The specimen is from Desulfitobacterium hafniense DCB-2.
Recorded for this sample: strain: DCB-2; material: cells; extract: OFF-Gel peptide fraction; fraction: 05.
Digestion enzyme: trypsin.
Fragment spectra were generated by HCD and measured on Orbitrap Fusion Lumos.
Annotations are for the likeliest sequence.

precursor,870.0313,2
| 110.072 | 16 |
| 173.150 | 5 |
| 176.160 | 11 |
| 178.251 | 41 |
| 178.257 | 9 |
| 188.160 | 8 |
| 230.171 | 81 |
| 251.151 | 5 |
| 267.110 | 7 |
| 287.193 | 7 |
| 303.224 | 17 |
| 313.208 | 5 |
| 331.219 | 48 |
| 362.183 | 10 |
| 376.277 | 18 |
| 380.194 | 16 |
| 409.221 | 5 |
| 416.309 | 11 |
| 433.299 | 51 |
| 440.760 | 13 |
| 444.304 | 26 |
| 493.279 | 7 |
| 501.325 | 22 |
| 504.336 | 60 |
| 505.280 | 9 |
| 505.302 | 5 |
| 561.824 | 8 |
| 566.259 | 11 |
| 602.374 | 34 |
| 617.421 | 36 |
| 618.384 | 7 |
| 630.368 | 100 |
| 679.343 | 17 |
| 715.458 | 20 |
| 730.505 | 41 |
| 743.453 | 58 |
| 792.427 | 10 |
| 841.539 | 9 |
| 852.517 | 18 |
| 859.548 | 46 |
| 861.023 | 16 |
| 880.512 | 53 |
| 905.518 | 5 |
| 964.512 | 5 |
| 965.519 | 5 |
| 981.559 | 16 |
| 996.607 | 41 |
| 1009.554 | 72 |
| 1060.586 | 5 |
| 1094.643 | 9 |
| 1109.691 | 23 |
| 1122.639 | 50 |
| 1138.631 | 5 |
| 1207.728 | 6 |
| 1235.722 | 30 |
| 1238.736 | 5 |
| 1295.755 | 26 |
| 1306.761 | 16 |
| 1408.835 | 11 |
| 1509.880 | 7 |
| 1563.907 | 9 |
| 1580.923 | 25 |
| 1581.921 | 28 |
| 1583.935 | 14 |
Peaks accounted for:
110.07 → H immonium
230.17 → intact tag
251.15 → int(LH)
267.11 → int(HE)
303.22 → a1
331.22 → b1
362.18 → int(ELH-H2O)
376.28 → y1
380.19 → int(ELH)
416.31 → a2
433.30 → y2
440.76 → b6^2+
444.30 → b2
493.28 → int(LHEL)
501.33 → b3
504.34 → y3
505.28 → b7^2+
561.82 → b8^2+
602.37 → a4
617.42 → y4
630.37 → b4
715.46 → a5
730.51 → y5
743.45 → b5
841.54 → y6-H2O
852.52 → a6
859.55 → y6
861.02 → prec-H2O^2+
880.51 → b6
981.56 → a7
996.61 → y7
1009.55 → b7
1094.64 → a8
1109.69 → y8
1122.64 → b8
1207.73 → a9
1235.72 → b9
1238.74 → y9
1295.76 → y10
1306.76 → b10
1408.84 → y11
Top hit: [TMT6plex]-TIGELHELLAGK[TMT6plex]
Chance of being right: 99%
PTMs: a TMT 6/10/11-plex tag on the N-terminus and a TMT 6/10/11-plex tag on K12; Theoretical neutral mass: 1738.0395 Da; Backbone bonds with an ion: 11 of 11; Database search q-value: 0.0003; Source protein: Glutamyl-tRNA(Gln) amidotransferase subunit A (gatA, B8FP46); Taxon: Desulfitobacterium hafniense; Measured neutral mass: 1738.048 Da; Termini: one end was not made by the enzyme; Order taken from the database: none